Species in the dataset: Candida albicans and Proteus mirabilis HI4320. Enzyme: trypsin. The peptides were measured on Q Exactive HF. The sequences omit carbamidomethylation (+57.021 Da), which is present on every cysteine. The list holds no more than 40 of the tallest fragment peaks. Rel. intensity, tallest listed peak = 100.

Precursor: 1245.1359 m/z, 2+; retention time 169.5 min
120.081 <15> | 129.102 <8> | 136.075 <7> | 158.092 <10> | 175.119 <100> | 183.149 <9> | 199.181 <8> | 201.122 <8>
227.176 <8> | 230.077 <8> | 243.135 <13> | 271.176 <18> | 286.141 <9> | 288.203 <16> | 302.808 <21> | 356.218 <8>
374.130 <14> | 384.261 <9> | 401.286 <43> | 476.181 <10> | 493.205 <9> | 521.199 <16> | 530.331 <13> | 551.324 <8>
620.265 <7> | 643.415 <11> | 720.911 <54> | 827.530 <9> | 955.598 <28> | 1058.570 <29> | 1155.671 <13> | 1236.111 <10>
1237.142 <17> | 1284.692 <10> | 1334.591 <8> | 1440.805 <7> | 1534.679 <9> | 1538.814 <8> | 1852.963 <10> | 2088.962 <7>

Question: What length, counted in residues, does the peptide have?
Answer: 22 residues.

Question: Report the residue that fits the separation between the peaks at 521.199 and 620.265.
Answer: That is a gap of 99.066, so it matches valine (V) (residue mass 99.068).

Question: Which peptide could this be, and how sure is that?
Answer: GSNDFVTNVDREAEQAIIEIIR
Certainty: 99%
Alternative assignments: none close

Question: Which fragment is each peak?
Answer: 120.081 is imm. F; 158.092 is y1-NH3; 175.119 is y1; 199.181 is internal-II-CO; 201.122 is internal-VT; 227.176 is internal-II; 230.077 is internal-ND; 243.135 is internal-IE; 271.176 is y2-NH3; 288.203 is y2; 356.218 is internal-IIE; 374.130 is b4; 384.261 is y3-NH3; 401.286 is y3; 493.205 is a5; 521.199 is b5; 530.331 is y4; 620.265 is b6; 643.415 is y5; 720.911 is y12++; 827.530 is y7; 955.598 is y8; 1058.570 is y18++; 1155.671 is y10; 1236.111 is parent-H2O++; 1284.692 is y11; 1334.591 is b12; 1440.805 is y12; 1534.679 is b14; 1538.814 is y13-NH3; 1852.963 is y16-NH3; 2088.962 is b19

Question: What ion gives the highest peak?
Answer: The identity of the m/z 175.119 peak is y1: the last residue (R), charge 1+.

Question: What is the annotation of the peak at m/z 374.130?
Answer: m/z 374.130: b4, the first 4 residues (GSND), charge 1+.